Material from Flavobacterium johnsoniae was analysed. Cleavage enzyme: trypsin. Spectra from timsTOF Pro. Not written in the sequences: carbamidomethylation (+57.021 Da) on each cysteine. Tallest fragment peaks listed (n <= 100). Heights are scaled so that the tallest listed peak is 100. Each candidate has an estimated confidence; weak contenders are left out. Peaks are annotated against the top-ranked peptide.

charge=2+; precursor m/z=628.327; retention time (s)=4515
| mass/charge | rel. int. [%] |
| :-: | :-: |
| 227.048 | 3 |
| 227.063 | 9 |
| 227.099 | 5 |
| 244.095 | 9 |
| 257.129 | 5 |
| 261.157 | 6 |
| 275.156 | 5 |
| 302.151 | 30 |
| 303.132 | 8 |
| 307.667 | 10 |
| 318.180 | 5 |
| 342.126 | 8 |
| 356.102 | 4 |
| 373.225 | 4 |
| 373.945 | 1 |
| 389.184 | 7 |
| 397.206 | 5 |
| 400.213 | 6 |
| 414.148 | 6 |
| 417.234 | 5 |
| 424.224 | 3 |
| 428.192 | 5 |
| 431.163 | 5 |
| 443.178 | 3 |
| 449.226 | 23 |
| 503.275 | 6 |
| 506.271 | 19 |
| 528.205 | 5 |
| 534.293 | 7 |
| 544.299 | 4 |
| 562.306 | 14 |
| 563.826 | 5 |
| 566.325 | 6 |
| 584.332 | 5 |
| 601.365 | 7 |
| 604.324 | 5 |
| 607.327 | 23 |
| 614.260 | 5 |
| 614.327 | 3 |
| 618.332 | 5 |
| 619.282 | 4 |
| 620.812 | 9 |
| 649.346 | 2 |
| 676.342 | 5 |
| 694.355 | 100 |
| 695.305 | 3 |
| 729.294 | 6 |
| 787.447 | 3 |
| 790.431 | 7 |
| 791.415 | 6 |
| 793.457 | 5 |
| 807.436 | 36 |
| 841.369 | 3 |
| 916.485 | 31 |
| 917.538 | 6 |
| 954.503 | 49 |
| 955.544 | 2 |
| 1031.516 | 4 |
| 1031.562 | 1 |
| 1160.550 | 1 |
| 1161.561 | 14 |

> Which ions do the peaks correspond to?
506.271 (y4) | 607.327 (y5 +T) | 694.355 (y6 +S) | 807.436 (y7 +I) | 954.503 (y8 +F) | 534.293 (y9++ +I) | 302.151 (b3 +GMI) | 449.226 (b4 +F) | 562.306 (b5 +I) | 649.346 (b6 +S) | 676.342 (y6-H2O) | 544.299 (b5-H2O)

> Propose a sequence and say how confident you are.
GMIFISTPFSR
Probability correct: 0.99
Also possible: none found

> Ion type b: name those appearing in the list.
b3, b4, b5 and b6.